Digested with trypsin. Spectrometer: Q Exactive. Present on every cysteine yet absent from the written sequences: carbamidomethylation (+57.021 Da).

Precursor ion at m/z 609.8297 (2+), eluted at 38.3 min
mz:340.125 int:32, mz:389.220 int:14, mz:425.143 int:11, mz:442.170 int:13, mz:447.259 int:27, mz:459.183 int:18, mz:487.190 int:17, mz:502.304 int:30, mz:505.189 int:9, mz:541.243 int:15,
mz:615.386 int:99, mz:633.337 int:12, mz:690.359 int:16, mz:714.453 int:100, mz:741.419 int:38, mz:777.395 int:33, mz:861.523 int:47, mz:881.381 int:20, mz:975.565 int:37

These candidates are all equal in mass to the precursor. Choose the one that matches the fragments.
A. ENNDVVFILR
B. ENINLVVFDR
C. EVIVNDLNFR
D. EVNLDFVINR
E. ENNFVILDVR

E, that is, ENNFVILDVR.

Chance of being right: 99%
Peak identities: b3-H2O 340.125, y3 389.220, b4-H2O 487.190, y4 502.304, y5 615.386, y6 714.453, y7 861.523, y8 975.565